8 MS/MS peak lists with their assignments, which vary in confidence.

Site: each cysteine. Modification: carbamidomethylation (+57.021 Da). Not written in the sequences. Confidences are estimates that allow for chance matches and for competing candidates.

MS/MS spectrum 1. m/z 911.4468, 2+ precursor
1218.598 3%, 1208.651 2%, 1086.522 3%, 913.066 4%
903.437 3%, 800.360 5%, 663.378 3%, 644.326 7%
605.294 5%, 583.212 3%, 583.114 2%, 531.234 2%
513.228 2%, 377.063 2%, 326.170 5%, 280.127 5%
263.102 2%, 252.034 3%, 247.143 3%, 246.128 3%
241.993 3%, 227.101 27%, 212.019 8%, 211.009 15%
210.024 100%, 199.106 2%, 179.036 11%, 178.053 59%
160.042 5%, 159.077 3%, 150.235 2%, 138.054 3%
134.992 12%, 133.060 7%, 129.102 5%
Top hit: ATDKDITGTLSNPEVFN (highly likely, 90%)
PTMs: none
Theoretical neutral mass: 1820.8792 Da
Share of listed intensity explained: 11%
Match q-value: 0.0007
Taxon: Homo sapiens
Measured neutral mass: 1820.879 Da
Annotated peaks: y1 = 133.060, y2 = 280.127, y5 = 605.294, b5 = 531.234, b6 = 644.326, b9 = 903.437, y2-NH3 = 263.102, b5-H2O = 513.228, b11-NH3 = 1086.522

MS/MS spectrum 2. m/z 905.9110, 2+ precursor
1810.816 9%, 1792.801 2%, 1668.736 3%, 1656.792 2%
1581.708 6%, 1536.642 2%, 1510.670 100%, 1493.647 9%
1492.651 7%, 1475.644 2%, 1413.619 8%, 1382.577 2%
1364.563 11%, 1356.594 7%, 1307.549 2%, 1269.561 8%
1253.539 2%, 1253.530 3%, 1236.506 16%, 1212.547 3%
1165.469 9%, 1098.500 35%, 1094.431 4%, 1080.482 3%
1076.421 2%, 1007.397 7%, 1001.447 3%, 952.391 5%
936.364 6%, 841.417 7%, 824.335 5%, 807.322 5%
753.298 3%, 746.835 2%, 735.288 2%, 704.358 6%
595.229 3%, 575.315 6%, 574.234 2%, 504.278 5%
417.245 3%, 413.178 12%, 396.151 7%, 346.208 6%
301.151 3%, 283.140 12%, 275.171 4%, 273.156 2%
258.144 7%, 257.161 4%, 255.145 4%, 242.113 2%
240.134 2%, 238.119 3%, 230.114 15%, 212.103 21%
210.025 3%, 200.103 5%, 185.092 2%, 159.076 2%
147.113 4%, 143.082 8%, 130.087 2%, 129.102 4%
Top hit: AASAPGSGNPCHEASAAQK (almost certain, 99%)
PTMs: only the fixed ones
Theoretical neutral mass: 1809.8064 Da
Share of listed intensity explained: 80%
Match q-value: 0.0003
Taxon: Homo sapiens
Measured neutral mass: 1809.807 Da
Annotated peaks: y1 = 147.113, y2 = 275.171, y3 = 346.208, y4 = 417.245, y5 = 504.278, y6 = 575.315, y7 = 704.358, y8 = 841.417, y9 = 1001.447, y10 = 1098.500, y11 = 1212.547, y12 = 1269.561, y13 = 1356.594, y14 = 1413.619, y15 = 1510.670, y16 = 1581.708, y17 = 1668.736, b2 = 143.082, b3 = 230.114, b4 = 301.151, b13 = 1236.506, b14 = 1307.549, b17 = 1536.642, y1-H2O = 129.102, y1-NH3 = 130.087, y2-H2O = 257.161, y2-NH3 = 258.144, y10-H2O = 1080.482, y15-H2O = 1492.651, y15-NH3 = 1493.647, y15-H2O^2 = 746.835, b3-H2O = 212.103, b4-H2O = 283.140, b11-H2O = 952.391, a4 = 273.156, parent = 1810.816, int. AS = 159.076, int. AQ = 200.103, int. PGS = 242.113, int. PGSGN = 413.178, int. PCHEA = 595.229

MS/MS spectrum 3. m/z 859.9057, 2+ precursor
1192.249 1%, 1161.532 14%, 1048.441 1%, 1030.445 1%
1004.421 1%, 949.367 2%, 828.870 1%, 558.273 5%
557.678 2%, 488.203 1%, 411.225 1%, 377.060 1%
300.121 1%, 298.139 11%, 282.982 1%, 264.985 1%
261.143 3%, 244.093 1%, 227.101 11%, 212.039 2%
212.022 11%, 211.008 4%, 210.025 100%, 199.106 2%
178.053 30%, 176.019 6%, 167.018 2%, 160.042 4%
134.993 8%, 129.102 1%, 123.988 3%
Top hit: TCAYTNHTVLPEALE (highly likely, 85%)
PTMs: only the fixed ones
Theoretical neutral mass: 1717.7981 Da
Share of listed intensity explained: 11%
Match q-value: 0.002
Measured neutral mass: 1717.797 Da
Annotated peaks: y2 = 261.143, y5 = 558.273, b8 = 949.367, b9 = 1048.441, b10 = 1161.532, b9-H2O = 1030.445

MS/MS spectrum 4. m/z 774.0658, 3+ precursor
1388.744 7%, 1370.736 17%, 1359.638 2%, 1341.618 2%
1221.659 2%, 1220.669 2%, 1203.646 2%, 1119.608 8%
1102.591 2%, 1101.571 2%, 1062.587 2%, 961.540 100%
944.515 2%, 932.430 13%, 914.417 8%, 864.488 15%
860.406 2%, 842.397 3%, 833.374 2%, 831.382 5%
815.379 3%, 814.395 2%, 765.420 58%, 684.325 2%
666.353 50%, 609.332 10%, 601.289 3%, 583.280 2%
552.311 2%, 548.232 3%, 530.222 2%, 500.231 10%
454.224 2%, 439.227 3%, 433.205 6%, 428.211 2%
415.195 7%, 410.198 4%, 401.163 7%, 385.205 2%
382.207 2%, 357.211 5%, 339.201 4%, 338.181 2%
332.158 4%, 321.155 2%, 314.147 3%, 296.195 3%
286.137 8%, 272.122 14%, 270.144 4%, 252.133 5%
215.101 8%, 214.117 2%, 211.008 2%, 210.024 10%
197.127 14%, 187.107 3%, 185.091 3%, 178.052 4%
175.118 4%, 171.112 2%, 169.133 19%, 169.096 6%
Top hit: VDGLDPSFTPATGTPVVGGLTYR (almost certain, 99%)
PTMs: none
Theoretical neutral mass: 2319.1747 Da
Share of listed intensity explained: 87%
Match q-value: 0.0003
Taxon: Homo sapiens
Measured neutral mass: 2319.176 Da
Annotated peaks: y1 = 175.118, y2 = 338.181, y3 = 439.227, y4 = 552.311, y5 = 609.332, y6 = 666.353, y7 = 765.420, y8 = 864.488, y9 = 961.540, y10 = 1062.587, y11 = 1119.608, y14 = 1388.744, b2 = 215.101, b3 = 272.122, b4 = 385.205, b5 = 500.231, b8 = 831.382, b9 = 932.430, b14 = 1359.638, y2-NH3 = 321.155, y9-NH3 = 944.515, y11-NH3 = 1102.591, y14-H2O = 1370.736, b9-H2O = 914.417, b14-H2O = 1341.618, a2 = 187.107, a4 = 357.211, int. PA = 169.096, int. PV-CO = 169.133, int. GL = 171.112, int. PS = 185.091, int. PV = 197.127, int. VGG = 214.117, int. TPA-H2O = 252.133, int. TPA = 270.144, int. DGL = 286.137, int. PVV = 296.195, int. PSF-H2O = 314.147, int. PSF = 332.158, int. DGLD = 401.163, int. PATGT = 428.211, int. PSFT = 433.205

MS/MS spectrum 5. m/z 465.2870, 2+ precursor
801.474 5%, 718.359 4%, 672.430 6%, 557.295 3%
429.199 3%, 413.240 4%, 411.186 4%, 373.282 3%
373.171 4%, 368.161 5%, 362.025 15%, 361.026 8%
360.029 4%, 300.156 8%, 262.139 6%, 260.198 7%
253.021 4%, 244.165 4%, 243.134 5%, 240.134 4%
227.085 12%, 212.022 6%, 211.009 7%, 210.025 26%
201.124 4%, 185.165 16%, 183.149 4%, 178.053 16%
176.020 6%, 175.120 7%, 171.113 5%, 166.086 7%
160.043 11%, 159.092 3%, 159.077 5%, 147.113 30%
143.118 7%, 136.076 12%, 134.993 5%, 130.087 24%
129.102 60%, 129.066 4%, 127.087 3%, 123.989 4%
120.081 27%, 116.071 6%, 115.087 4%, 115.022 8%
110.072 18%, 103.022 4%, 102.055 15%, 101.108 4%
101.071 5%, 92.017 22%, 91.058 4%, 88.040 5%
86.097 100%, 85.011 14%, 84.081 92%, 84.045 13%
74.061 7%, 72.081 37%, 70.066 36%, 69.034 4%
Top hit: KEGLELLK (more likely than not, 75%)
Measured neutral mass: 928.559 Da
Annotated peaks: y1 = 147.113, y2 = 260.198, y3 = 373.282, y6 = 672.430, y7 = 801.474, b5 = 557.295, y1-H2O = 129.102, y1-NH3 = 130.087, b2-H2O = 240.134, a1 = 101.108, int. EGL = 300.156, int. GLEL = 413.240, int. EGLE = 429.199, immonium E-H2O = 84.045, immonium K-NH3 = 84.081, immonium L/I = 86.097, immonium E = 102.055

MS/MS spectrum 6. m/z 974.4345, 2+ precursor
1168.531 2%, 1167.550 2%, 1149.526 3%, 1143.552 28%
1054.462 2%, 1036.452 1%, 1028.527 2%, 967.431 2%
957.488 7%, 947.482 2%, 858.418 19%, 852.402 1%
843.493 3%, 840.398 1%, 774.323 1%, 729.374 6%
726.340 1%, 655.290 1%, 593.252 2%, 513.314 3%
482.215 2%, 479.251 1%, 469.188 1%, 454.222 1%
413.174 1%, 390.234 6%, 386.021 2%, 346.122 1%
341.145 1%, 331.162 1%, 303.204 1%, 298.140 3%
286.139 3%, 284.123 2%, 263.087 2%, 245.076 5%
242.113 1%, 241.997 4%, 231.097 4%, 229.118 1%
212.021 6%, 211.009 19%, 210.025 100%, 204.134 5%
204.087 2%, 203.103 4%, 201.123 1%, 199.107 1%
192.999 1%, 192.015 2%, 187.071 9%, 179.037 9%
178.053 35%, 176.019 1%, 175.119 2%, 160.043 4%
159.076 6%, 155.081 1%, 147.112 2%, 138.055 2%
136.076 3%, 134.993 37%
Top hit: ALCHPSSVDSLSTSAATED (highly likely, 90%)
PTMs: only the fixed ones
Theoretical neutral mass: 1946.8528 Da
Share of listed intensity explained: 6%
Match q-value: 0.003
Taxon: Homo sapiens
Measured neutral mass: 1946.854 Da
Annotated peaks: y2 = 263.087, b4 = 482.215, b8 = 852.402, b9 = 967.431, b10 = 1054.462, b11 = 1167.550, y2-H2O = 245.076, y3-H2O = 346.122, b10-H2O = 1036.452, b11-H2O = 1149.526, a4 = 454.222

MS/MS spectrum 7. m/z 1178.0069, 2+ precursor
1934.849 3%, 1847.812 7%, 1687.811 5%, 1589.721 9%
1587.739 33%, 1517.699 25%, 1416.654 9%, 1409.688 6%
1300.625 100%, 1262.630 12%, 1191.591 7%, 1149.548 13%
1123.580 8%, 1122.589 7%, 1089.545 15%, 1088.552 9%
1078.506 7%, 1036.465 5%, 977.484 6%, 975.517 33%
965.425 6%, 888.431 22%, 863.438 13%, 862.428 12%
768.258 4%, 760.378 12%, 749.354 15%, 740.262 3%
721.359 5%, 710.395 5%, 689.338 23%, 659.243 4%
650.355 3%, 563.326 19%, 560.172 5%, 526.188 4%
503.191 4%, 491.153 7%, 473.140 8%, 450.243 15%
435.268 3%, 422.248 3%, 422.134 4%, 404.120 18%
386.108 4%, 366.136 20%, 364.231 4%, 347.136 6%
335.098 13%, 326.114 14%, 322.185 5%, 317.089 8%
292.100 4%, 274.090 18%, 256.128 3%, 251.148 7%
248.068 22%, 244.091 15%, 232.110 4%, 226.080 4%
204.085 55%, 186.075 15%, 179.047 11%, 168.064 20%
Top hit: SCSSSCVATDPDSIGAAHLIFC (almost certain, 99%)
PTMs: only the fixed ones
Theoretical neutral mass: 2353.9977 Da
Share of listed intensity explained: 41%
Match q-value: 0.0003
Taxon: Homo sapiens
Measured neutral mass: 2353.999 Da
Annotated peaks: y1 = 179.047, y2 = 326.114, y5 = 689.338, y6 = 760.378, y8 = 888.431, y10 = 1088.552, y12 = 1300.625, y15 = 1587.739, b2 = 248.068, b3 = 335.098, b4 = 422.134, b7 = 768.258, b3-H2O = 317.089, b4-H2O = 404.120, b5-H2O = 491.153, a7 = 740.262, int. AHL = 322.185, int. SCV = 347.136, int. HLI = 364.231, int. AHLI = 435.268

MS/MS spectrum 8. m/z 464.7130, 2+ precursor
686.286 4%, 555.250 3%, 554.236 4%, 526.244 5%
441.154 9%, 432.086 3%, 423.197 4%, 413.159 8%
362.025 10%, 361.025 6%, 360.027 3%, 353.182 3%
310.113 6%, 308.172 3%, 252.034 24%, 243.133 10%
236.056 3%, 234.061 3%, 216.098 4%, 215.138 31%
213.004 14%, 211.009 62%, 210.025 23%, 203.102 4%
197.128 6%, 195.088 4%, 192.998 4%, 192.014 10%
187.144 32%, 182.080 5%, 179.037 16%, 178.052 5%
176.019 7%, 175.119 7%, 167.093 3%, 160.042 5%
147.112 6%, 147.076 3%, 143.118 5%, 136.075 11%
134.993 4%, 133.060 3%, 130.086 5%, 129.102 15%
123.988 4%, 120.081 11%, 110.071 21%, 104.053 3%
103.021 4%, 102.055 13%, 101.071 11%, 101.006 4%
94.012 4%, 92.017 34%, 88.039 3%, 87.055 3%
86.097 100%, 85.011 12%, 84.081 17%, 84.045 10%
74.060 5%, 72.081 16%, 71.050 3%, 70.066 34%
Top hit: unidentified
Measured neutral mass: 927.411 Da

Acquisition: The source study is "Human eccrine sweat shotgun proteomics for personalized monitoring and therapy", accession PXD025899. The sample material stems from Homo sapiens. Acetonitrile protein precipitation, DTT/iodoacetamide, two-step trypsin digestion, C18 ZipTip desalting, MassPREP digest standard spike; nanoLC M-Class HSS T3 C18 180 min gradient, Q Exactive Plus, positive DDA top10; pooled libraries in split m/z ranges. The enzyme used for digestion was trypsin. Instrument = Q Exactive Plus. Charge deconvolution was applied to those fragments whose charge was readable.